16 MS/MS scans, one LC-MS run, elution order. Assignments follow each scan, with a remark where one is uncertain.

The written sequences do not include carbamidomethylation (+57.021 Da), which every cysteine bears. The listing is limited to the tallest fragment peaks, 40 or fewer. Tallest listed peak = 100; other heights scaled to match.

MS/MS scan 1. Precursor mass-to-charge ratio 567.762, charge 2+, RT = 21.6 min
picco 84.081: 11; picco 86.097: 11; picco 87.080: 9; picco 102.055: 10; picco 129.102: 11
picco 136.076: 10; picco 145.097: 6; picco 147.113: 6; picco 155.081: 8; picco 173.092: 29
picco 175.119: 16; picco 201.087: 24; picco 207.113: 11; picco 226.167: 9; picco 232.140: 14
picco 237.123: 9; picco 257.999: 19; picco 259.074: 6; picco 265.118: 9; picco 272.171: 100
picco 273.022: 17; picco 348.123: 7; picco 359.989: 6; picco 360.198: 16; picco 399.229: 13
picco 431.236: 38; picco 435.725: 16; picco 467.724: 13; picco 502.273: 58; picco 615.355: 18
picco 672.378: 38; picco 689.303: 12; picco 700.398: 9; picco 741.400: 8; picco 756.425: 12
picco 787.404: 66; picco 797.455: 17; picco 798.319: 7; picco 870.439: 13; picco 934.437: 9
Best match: AEM(ox)N(deam)GLAAQGR - 99%
Elemental formula: C44H75N15O18S
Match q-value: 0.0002
Measured neutral mass: 1133.509 Da
Residues whose order the peaks leave open: A1-E2
Fragment matches: 175.119 y1 | 232.140 y2 | 360.198 y3 | 431.236 y4 | 502.273 y5 | 615.355 y6 | 672.378 y7 | 787.404 y8 | 934.437 y9 | 467.724 y9^2 | 201.087 b2 | 348.123 b3 | 870.439 y9-CH4SO | 435.725 y9-CH4SO^2 | 173.092 a2 | 86.097 immonium L/I | 102.055 immonium E

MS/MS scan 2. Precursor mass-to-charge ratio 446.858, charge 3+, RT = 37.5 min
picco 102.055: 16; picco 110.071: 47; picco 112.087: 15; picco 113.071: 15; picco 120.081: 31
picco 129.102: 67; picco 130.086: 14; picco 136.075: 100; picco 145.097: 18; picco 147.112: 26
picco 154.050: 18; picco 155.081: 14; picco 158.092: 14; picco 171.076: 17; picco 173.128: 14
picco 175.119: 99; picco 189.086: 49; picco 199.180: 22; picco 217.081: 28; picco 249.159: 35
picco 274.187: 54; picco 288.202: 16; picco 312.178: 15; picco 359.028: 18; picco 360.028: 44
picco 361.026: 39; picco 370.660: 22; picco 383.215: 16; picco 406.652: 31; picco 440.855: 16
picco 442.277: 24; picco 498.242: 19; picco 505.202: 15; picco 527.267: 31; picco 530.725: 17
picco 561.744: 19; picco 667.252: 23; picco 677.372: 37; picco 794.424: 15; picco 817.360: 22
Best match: SELDTIDSQHR, carrying a calcium ion in place of two protons (+37.947 Da) at an undetermined site - 90%
Measured neutral mass: 1337.552 Da
Fragment matches: 175.119 y1 | 312.178 y2 | 527.267 y4 | 505.202 y8^2 | 561.744 y9^2 | 217.081 b2 | 158.092 y1-NH3 | 189.086 a2 | 440.855 parent-H2O^3 | 102.055 immonium E | 110.071 immonium H | 112.087 immonium R-NH3

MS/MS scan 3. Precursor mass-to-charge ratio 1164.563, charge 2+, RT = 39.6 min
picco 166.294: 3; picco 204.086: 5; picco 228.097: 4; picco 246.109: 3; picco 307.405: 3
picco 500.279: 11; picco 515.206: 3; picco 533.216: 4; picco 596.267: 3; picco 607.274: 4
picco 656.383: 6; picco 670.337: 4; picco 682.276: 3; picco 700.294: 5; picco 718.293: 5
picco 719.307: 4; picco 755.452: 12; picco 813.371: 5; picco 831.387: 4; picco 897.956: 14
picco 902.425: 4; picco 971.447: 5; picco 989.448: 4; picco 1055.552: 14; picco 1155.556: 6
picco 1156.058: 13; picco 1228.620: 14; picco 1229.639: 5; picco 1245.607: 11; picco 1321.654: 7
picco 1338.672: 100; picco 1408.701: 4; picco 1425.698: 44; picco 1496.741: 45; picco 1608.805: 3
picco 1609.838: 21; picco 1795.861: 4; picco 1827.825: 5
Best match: ASSATDGQLASPGENGEVRPGQAK via the M+1 peak - 90%
Elemental formula: C94H155N31O38
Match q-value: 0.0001
Measured neutral mass: 2327.111 Da (M+1 peak)
Residues whose order the peaks leave open: A1-S3, A4-D6, G7-Q8, P12-E14, N15-E17, P20-K24
Fragment matches: 500.279 y5 | 656.383 y6 | 755.452 y7 | 1055.552 y10 | 1338.672 y13 | 1425.698 y14 | 1496.741 y15 | 1609.838 y16 | 897.956 y18^2 | 246.109 b3 | 533.216 b6 | 718.293 b8 | 831.387 b9 | 902.425 b10 | 989.448 b11 | 1827.825 b19 | 1321.654 y13-NH3 | 1408.701 y14-NH3 | 228.097 b3-H2O | 515.206 b6-H2O | 700.294 b8-H2O | 813.371 b9-H2O | 971.447 b11-H2O | 1155.556 parent-NH3^2 | 1156.058 parent-NH3^2 iso1

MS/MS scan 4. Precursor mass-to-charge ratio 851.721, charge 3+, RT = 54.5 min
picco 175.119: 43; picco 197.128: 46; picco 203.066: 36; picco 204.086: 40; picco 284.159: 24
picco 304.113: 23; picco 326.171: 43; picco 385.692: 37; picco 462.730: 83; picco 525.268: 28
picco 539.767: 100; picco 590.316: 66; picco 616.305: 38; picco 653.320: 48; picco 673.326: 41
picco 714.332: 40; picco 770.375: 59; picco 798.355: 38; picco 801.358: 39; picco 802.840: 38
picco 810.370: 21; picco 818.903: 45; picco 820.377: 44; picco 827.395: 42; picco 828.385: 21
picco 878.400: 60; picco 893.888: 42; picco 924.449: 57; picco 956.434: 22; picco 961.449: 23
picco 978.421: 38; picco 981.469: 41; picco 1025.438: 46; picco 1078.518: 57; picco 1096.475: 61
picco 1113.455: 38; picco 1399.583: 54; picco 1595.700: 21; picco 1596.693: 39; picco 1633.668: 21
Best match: SDTPVEAQQPVSSEAM(ox)CQGSGLEK via the M+2 peak - 90%
Elemental formula: C102H167N29O43S2
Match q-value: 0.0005
Measured neutral mass: 2552.141 Da (M+2 peak)
Residues whose order the peaks leave open: S1-D2, P4-Q9, P10-V11, S12-E14, C17-Q18, G19-K24
Fragment matches: 590.316 y6 | 878.400 y8 | 1025.438 y9 | 1096.475 y10 | 1399.583 y13 | 1595.700 y15 | 798.355 y15^2 | 203.066 b2 | 304.113 b3 | 956.434 b9 | 810.370 b8-H2O | 284.159 int. PVS | 326.171 int. PVE | 525.268 int. PVEAQ | 653.320 int. PVEAQQ | 1596.693 y15 iso1

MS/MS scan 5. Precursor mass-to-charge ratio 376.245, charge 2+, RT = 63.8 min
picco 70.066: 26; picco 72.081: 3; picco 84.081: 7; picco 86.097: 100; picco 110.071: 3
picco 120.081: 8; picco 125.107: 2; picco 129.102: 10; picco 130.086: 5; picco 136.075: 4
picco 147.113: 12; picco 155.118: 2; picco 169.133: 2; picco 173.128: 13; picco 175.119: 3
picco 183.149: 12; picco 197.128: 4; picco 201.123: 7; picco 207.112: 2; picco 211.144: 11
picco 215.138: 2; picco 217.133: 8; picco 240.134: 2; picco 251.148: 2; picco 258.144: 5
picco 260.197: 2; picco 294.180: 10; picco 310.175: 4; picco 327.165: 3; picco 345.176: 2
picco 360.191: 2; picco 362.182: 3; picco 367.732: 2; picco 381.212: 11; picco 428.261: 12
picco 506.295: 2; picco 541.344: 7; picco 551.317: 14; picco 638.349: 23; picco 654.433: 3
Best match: PLLPVGR - 55%
Measured neutral mass: 750.475 Da
Fragment matches: 175.119 y1 | 428.261 y4 | 541.344 y5 | 654.433 y6 | 211.144 b2 | 183.149 a2 | 367.732 parent-NH3^2 | 169.133 int. PV-CO | 197.128 int. PV | 70.066 immonium P | 72.081 immonium V | 86.097 immonium L/I

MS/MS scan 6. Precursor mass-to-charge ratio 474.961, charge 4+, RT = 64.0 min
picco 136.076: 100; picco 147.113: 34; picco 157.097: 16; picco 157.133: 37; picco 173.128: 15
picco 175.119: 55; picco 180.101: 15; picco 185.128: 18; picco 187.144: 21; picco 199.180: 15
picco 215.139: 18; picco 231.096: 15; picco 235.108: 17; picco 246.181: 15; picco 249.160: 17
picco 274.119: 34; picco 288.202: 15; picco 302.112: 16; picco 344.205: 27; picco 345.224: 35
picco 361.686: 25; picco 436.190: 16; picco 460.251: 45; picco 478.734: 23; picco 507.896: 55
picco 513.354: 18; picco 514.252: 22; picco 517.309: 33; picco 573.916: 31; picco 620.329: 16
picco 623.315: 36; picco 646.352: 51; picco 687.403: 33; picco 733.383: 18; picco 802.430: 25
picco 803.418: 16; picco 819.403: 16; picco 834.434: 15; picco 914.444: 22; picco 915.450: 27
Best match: IM(ox)DPNIVGNEHYDVAR and a calcium ion in place of two protons (+37.947 Da), position not fixed by the fragments - 40%
Measured neutral mass: 1895.815 Da
Fragment matches: 175.119 y1 | 345.224 y3 | 460.251 y4 | 623.315 y5 | 507.896 y13^3 | 136.076 immonium Y

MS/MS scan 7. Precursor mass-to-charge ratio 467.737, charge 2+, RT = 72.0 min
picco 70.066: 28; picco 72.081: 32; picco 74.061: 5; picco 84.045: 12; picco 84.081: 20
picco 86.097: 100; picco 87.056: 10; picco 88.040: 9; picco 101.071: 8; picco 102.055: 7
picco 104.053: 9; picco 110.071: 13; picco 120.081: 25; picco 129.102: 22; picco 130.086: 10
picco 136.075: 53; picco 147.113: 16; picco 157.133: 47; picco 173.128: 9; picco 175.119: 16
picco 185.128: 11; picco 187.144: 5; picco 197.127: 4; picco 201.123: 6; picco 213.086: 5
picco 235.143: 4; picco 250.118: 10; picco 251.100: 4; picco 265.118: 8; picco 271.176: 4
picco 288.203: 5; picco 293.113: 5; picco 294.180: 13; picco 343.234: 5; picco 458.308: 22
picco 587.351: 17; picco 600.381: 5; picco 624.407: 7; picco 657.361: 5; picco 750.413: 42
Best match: NYSYIFK - 50%
Measured neutral mass: 933.459 Da
Fragment matches: 147.113 y1 | 294.180 y2 | 657.361 y5 | 129.102 y1-H2O | 130.086 y1-NH3 | 87.056 a1 | 250.118 a2 | 84.081 immonium K-NH3 | 86.097 immonium L/I | 120.081 immonium F | 136.075 immonium Y

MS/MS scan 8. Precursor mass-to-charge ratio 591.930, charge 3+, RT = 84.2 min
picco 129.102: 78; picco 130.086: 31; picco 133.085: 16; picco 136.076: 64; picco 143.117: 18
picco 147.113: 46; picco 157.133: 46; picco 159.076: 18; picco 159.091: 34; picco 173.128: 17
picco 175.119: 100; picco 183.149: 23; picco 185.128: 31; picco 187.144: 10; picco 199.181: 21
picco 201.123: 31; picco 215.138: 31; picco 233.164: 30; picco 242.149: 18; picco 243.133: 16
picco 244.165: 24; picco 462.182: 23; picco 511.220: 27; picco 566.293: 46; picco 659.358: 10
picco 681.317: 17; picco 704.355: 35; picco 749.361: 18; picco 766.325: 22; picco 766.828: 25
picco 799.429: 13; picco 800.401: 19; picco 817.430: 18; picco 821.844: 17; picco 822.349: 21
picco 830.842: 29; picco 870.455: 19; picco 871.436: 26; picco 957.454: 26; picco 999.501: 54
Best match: IEYNVEHAVDYVER with a calcium ion in place of two protons (+37.947 Da); the site is not settled - 40%
Measured neutral mass: 1772.768 Da
Fragment matches: 175.119 y1 | 566.293 y4 | 681.317 y5 | 766.325 y12^2 | 511.220 y12^3 | 830.842 y13^2 | 243.133 b2 | 462.182 b7^2 | 821.844 y13-H2O^2 | 215.138 a2 | 136.076 immonium Y | 766.828 y12^2 iso1 | 822.349 y13-H2O^2 iso1

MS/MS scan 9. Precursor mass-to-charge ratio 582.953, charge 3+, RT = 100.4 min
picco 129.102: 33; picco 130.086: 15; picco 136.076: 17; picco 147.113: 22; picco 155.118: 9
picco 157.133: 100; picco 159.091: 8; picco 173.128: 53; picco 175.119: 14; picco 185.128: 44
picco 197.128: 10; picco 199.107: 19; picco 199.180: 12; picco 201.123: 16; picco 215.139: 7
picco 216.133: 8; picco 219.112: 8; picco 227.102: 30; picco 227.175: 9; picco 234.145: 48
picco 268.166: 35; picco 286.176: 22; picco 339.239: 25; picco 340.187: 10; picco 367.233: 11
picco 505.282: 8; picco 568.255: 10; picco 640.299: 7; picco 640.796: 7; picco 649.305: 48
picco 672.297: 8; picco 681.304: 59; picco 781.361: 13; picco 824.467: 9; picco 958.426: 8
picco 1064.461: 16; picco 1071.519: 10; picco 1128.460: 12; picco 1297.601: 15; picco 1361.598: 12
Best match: unassigned
Measured neutral mass: 1745.837 Da

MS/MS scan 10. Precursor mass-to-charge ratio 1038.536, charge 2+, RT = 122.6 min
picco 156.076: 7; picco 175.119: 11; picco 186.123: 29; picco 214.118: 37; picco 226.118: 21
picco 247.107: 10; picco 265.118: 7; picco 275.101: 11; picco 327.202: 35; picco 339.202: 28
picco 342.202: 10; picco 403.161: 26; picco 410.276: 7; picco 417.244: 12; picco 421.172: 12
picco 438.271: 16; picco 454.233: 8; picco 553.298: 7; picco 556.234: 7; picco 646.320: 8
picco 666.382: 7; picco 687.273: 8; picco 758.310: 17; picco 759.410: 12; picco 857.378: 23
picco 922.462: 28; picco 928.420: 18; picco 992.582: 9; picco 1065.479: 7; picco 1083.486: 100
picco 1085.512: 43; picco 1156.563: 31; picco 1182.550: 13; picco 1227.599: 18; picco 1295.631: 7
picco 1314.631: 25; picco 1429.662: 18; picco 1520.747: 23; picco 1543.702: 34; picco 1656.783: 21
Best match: not identified
Measured neutral mass: 2075.057 Da

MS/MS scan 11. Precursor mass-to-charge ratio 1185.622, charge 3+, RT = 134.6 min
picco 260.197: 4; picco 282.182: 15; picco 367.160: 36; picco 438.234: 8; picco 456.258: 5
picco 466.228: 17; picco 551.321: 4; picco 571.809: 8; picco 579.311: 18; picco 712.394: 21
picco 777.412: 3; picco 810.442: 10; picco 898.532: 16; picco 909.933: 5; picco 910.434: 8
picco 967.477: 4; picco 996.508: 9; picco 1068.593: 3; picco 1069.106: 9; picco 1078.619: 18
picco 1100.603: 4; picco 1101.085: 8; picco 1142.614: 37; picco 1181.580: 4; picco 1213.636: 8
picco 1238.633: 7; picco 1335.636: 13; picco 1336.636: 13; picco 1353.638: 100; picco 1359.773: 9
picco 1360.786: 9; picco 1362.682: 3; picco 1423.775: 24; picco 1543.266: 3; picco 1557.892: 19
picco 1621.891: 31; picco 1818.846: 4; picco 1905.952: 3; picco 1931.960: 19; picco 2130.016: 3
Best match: EAVRPSAVGEGQGDPPGDVLPTPLAPM(ox)PLAEVELK via the M+2 peak - 90%
Elemental formula: C156H254N40O52S
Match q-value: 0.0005
Measured neutral mass: 3553.844 Da (M+2 peak)
Residues whose order the peaks leave open: E1-R4, P5-V8, G9-E10, G11-Q12, P15-V19, P21-T22, P23-L24, P26-M27, P28-E33, L34-K35
Fragment matches: 260.197 y2 | 898.532 y8 | 1142.614 y10 | 571.809 y10^2 | 1213.636 y11 | 1423.775 y13 | 712.394 y13^2 | 1621.891 y15 | 1100.603 y21^2 | 456.258 b4 | 810.442 b8 | 996.508 b10 | 1181.580 b12 | 1238.633 b13 | 1353.638 b14 | 1818.846 b19 | 909.933 b19^2 | 1931.960 b20 | 2130.016 b22 | 1078.619 y10-CH4SO | 1557.892 y15-CH4SO | 1068.593 y21-CH4SO^2 | 1335.636 b14-H2O | 1336.636 b14-NH3 | 282.182 int. PLA | 367.160 int. GDPP | 466.228 int. PPGDV | 579.311 int. PPGDVL | 910.434 b19^2 iso1

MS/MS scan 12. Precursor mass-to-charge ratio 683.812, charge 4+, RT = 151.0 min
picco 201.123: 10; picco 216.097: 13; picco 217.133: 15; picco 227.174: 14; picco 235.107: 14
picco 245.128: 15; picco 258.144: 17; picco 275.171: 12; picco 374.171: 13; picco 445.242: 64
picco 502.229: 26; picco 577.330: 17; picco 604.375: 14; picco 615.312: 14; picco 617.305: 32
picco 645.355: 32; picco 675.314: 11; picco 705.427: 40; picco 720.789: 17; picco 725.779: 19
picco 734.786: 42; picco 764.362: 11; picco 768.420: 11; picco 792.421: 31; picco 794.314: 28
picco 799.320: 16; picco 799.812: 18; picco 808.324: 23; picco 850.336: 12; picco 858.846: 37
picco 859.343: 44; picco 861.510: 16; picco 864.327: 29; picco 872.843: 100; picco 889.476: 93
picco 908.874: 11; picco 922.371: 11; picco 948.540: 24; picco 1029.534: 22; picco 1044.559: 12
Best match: NTLNPYYNESFSFEVPFEQIQK, carrying a potassium ion in place of a proton (+37.956 Da) at an undetermined site - 40%
Measured neutral mass: 2731.219 Da
Fragment matches: 275.171 y2 | 645.355 y5 | 792.421 y6 | 889.476 y7 | 445.242 y7^2 | 216.097 b2 | 258.144 y2-NH3 | 374.171 int. PFE | 502.229 int. PFEQ | 615.312 int. PFEQI

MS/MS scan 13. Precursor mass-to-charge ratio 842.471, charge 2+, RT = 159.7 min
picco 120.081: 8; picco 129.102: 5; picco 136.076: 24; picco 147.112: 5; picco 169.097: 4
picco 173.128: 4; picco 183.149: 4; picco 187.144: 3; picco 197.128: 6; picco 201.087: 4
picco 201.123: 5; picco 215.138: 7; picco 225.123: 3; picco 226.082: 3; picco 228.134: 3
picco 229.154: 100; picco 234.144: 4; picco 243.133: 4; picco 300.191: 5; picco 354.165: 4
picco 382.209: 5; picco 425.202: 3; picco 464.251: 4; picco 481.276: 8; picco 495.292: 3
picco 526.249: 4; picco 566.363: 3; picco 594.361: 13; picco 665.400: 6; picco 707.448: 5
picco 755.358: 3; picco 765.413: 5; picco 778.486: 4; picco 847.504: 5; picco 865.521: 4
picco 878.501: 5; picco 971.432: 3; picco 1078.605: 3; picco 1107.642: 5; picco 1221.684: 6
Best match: LPNGLVIASLENYAPL - 99%
Elemental formula: C78H126N18O23
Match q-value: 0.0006
Measured neutral mass: 1682.927 Da
Residues whose order the peaks leave open: L1-G4, L10-E11, P15-L16
Fragment matches: 229.154 y2 | 300.191 y3 | 382.209 b4 | 495.292 b5 | 594.361 b6 | 707.448 b7 | 778.486 b8 | 865.521 b9 | 1107.642 b11 | 1221.684 b12 | 847.504 b9-H2O | 183.149 a2 | 566.363 a6 | 169.097 int. AP | 173.128 int. SL-CO | 201.123 int. SL | 215.138 int. LE-CO | 225.123 int. LE-H2O | 243.133 int. LE | 481.276 int. PNGLV | 136.076 immonium Y

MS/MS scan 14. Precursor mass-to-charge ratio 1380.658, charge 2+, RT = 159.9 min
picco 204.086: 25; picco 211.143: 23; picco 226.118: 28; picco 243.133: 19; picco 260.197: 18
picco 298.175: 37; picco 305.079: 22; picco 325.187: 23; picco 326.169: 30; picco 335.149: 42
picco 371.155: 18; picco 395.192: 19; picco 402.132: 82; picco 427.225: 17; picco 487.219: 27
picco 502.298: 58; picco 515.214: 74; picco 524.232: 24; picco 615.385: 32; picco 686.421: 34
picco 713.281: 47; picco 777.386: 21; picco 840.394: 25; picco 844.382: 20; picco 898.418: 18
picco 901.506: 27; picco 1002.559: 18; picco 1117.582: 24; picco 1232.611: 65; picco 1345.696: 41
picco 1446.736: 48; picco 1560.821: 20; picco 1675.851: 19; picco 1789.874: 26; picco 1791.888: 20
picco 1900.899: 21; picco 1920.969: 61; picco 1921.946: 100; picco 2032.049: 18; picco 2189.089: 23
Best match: MPGTDAPGIPAALAFGSQVSDTLLDCR - 55% or YWAGHDKEAAAHRVQVTSQEYSAR - 15%
Another sequence also explains some of the peaks.
Measured neutral mass: 2759.301 Da
Fragment matches (first sequence): 335.149 y2 | 777.386 y6 | 1920.969 y18 | 840.394 b9

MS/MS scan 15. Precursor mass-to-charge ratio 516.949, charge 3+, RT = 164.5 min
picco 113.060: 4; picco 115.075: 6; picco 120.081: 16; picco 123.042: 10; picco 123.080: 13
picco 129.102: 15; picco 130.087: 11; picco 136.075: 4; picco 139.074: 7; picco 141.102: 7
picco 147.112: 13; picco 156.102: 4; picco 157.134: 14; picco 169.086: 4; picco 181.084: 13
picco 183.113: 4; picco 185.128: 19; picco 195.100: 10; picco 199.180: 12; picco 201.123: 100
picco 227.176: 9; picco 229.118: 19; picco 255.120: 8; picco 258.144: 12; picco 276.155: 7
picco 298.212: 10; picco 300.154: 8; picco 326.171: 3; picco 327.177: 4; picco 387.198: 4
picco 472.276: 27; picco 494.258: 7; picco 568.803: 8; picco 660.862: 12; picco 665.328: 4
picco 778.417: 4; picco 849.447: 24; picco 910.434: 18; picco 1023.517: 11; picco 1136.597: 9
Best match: DLAILLGMLDPVEK with a sodium ion in place of a proton (+21.982 Da) (unlocalised) - 90%
Measured neutral mass: 1547.825 Da
Fragment matches: 147.112 y1 | 276.155 y2 | 472.276 y4 | 910.434 y8 | 1023.517 y9 | 1136.597 y10 | 568.803 y10^2 | 660.862 y12^2 | 229.118 b2 | 300.154 b3 | 129.102 y1-H2O | 130.087 y1-NH3 | 258.144 y2-H2O | 201.123 a2 | 157.134 int. LA-CO | 185.128 int. LA | 199.180 int. IL-CO | 227.176 int. IL | 298.212 int. LAI | 326.171 int. PVE

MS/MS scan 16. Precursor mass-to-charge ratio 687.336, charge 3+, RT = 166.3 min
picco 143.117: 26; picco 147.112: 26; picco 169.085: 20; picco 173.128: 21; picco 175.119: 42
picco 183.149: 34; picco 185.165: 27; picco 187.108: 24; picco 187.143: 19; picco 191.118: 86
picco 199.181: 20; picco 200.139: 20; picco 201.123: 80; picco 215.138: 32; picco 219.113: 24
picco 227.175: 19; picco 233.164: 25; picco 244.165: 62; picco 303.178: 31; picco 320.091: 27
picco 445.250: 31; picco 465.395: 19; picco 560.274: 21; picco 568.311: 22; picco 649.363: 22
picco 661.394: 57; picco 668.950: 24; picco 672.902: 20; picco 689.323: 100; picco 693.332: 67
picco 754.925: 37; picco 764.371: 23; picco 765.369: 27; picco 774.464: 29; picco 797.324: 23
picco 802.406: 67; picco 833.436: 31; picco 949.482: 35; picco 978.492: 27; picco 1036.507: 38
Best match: GM(ox)DVSFSGILSFIEDAAQR via the M+1 peak - 99%
Elemental formula: C89H139N23O31S
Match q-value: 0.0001
Measured neutral mass: 2058.986 Da (M+1 peak)
Residues whose order the peaks leave open: G1-D3, V4-G8
Fragment matches: 175.119 y1 | 303.178 y2 | 445.250 y4 | 560.274 y5 | 689.323 y6 | 802.406 y7 | 949.482 y8 | 1036.507 y9 | 320.091 b3 | 797.324 b8

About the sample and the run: Species sampled: Mus musculus. Conditions of this sample: material: whole brain; genotype: wild type (Grb2 fl/fl control). Enzyme: trypsin. Mass spectrometer: Q Exactive Plus. Fragmentation method: HCD.